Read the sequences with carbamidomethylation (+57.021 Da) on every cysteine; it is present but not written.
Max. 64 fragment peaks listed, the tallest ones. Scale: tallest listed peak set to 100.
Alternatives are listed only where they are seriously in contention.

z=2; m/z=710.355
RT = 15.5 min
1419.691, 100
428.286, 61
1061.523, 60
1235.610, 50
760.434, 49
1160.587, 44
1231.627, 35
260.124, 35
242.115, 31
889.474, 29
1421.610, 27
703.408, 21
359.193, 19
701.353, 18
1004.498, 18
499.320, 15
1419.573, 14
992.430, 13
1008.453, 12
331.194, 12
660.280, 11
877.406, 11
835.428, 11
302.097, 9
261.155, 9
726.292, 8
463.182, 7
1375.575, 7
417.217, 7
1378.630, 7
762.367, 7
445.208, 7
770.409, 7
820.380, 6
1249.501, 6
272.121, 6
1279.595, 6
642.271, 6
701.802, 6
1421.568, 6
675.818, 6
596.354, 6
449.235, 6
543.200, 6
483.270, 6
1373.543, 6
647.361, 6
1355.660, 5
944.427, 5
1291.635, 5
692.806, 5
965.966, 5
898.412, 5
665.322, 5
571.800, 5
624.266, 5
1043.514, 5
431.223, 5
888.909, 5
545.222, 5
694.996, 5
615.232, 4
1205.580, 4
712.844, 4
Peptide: STAVGDEGGFAPALK (confident, 99%)
Elemental formula: C62H98N16O22
Backbone bonds with an ion: 9 of 14
Measured neutral mass: 1418.695 Da
Termini: one end was not made by the enzyme
Labelled peaks: 242.12 = b3-H2O, 260.12 = b3, 272.12 = internal-VGD, 302.10 = internal-GDE, 331.19 = a4, 359.19 = b4, 428.29 = y4, 499.32 = y5, 571.80 = y12-H2O²⁺, 642.27 = b7-H2O, 660.28 = b7, 701.35 = p-H2O²⁺, 703.41 = y7, 760.43 = y8, 889.47 = y9, 992.43 = b11, 1004.50 = y10, 1043.51 = y11-H2O, 1061.52 = y11, 1160.59 = y12, 1231.63 = y13

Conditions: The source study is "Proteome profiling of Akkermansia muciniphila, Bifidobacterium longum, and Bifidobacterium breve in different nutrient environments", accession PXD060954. The sample comes from Akkermansia muciniphila ATCC BAA-835. The study asks how glycans shape growth and protein expression of Akkermansia muciniphila, Bifidobacterium breve and Bifidobacterium longum in monoculture and pairwise co-culture. Cultures were grown anaerobically for 24 h in BHI base medium alone or with glucose + N-acetylglucosamine, mucin or arabinoxylan, with three biological replicates each, and analysed by label-free proteomics. The sample: strain: ATCC BAA-835; treatment: monoculture; medium: BHI base medium; material: cell pellet; time: 24 h. enzyme=trypsin. Run on timsTOF Pro.